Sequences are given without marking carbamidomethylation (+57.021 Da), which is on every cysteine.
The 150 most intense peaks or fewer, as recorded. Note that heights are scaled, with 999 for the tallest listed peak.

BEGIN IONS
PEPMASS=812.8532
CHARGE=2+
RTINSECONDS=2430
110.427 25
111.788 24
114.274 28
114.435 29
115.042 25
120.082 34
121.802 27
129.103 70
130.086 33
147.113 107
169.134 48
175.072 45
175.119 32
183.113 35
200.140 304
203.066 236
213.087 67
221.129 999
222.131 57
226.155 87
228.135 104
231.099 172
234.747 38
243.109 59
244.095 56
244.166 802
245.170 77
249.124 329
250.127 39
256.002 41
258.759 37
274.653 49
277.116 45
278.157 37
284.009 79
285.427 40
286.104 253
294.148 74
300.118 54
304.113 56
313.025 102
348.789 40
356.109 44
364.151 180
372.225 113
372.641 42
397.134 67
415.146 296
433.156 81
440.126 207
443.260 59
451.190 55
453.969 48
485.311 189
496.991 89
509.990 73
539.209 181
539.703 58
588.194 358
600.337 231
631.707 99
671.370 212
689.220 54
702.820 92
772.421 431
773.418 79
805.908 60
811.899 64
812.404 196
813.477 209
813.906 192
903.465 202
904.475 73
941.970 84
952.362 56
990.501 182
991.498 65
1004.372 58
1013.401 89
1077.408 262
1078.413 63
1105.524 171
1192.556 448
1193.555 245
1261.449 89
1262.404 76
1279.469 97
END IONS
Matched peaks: 244.166 y2, 1192.556 y12, 772.421 y8, 415.146 b4-H2O, 286.104 b3-H2O, 1193.555 y12 iso1, 203.066 b2, 600.337 y6, 671.370 y7, 903.465 y9, 485.311 y5, 990.501 y10, 231.099 int. TE, 1105.524 y11, 147.113 y1, 702.820 y14-H2O 2+, 226.155 y2-H2O, 433.156 b4, 773.418 y8 iso1, 245.170 y2 iso1, 904.475 y9 iso1, 129.103 y1-H2O, 213.087 int. TE-H2O, 991.498 y10 iso1, 244.095 int. DAG, 304.113 b3, 175.072 a2, 130.086 y1-NH3
Peptide: SDTESDSMTADAGLPK
Chance of being right: 0.99
Formula: C64H105N17O30S
Calculated monoisotopic mass: 1623.6934 Da
Precursor mass error: -1.0 ppm
Order not fixed by the main ion series: S1-D2, A12-L14

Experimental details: organism=Homo sapiens. Fragment ions were generated by HCD.